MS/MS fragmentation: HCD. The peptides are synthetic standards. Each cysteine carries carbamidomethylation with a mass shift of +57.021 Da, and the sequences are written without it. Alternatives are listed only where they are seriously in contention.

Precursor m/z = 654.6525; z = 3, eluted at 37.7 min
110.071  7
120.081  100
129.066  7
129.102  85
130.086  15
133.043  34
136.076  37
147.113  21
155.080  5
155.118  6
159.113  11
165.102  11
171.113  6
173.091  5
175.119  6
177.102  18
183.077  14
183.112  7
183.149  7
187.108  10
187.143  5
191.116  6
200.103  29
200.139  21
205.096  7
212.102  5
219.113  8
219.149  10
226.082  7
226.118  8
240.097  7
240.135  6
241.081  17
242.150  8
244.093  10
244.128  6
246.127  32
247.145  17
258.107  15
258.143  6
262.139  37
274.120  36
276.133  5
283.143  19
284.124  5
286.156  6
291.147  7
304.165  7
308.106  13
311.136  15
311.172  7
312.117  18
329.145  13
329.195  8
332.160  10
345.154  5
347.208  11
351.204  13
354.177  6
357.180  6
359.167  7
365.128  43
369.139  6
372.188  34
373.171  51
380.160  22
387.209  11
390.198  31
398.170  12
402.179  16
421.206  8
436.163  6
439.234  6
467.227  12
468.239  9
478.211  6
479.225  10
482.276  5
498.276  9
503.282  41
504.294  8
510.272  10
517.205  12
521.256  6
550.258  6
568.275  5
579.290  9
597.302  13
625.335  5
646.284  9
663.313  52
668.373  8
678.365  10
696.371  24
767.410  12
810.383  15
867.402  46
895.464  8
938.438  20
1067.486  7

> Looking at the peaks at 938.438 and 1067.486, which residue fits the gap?
The observed gap, 129.048, agrees with the residue mass of glutamate (E), 129.043.

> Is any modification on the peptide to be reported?
Nope.

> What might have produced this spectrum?
AKFYSVAQEAGFCLQDK (prob. 0.99)

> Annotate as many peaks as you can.
120.081 (imm. F), 129.066 (int AG), 129.102 (y(1)-H2O), 130.086 (y(1)-NH3), 133.043 (imm. C(cam)), 136.076 (imm. Y), 147.113 (y(1)), 159.113 (int SV-CO), 165.102 (b(3)-H2O^2+), 171.113 (int VA), 177.102 (int GF-CO), 183.112 (b(2)-NH3), 187.108 (int SV), 200.103 (int AQ), 200.139 (b(2)), 205.096 (int GF), 240.097 (int QE-H2O), 240.135 (int SVA-H2O), 242.150 (int LQ), 244.093 (int QD), 244.128 (y(2)-H2O), 246.127 (int CL-CO), 258.107 (int QE), 258.143 (int SVA), 262.139 (y(2)), 274.120 (int CL), 276.133 (int AGF), 283.143 (int FY-CO), 308.106 (int FC), 311.136 (int FY), 329.145 (int AQE), 329.195 (b(3)-H2O), 332.160 (y(5)^2+), 347.208 (b(3)), 365.128 (int GFC), 372.188 (y(3)-H2O), 373.171 (y(3)-NH3), 380.160 (int FYS-H2O), 390.198 (y(3)), 398.170 (int FYS), 402.179 (int CLQ), 421.206 (int YSVA), 436.163 (int AGFC), 439.234 (b(8)-H2O^2+), 478.211 (int GFCL), 482.276 (a(4)), 503.282 (y(4)), 510.272 (b(4)), 517.205 (int CLQD), 568.275 (b(11)-NH3^2+), 579.290 (b(5)-H2O), 597.302 (b(5)), 646.284 (y(5)-NH3), 663.313 (y(5)), 668.373 (a(6)), 678.365 (b(6)-H2O), 696.371 (b(6)), 767.410 (b(7)), 810.383 (y(6)), 867.402 (y(7)), 895.464 (b(8)), 938.438 (y(8)), 1067.486 (y(9))

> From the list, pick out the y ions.
y1, y2, y3, y4, y5, y6, y7, y8 and y9.

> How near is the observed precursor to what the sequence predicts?
That is an error of +0.2 ppm, since the calculated m/z is 654.6524.